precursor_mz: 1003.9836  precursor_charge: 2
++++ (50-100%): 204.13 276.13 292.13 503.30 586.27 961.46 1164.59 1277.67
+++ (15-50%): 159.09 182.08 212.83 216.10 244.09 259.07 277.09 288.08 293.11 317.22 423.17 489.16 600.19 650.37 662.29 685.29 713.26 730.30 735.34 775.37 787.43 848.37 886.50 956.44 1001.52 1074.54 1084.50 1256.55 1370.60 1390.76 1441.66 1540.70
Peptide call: DGDSNQLLYDVHFWIGK
Match probability: 99%
Modifications: none; Elemental formula: C92H131N23O28; Calculated monoisotopic mass: 2005.9534 Da; Bonds covered: 12 of 16; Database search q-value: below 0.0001; Observed mass: 2005.953 Da; Order taken from the database: D1-D3, S4-N5, G16-K17
Peaks accounted for: 1277.67 = y10, 1164.59 = y9, 204.13 = y2, 503.30 = y4, 650.37 = y5, 1390.76 = y11, 317.22 = y3, 159.09 = Imm-W, 1001.52 = y8, 787.43 = y6, 886.50 = y7, 600.19 = b6-NH3, 730.30 = b7, 288.08 = b3, 489.16 = b5
Probable second peptide in the scan: NEWRPSWQGDNVAM[+15.9949]EVDYVEMFQY (3+), giving 182.08 = y1, 244.09 = b2, 586.27 = b4, 956.44 = b7, 1084.50 = b8, 1256.55 = b10, 1370.60 = b11, 1540.70 = b13

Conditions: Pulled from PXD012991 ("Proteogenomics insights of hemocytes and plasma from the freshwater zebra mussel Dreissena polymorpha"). Source organism: Dreissena polymorpha. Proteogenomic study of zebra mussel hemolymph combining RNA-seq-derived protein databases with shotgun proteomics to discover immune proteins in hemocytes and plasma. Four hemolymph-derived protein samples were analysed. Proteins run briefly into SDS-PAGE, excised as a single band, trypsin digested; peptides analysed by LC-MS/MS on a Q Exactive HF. Digestion was done with trypsin.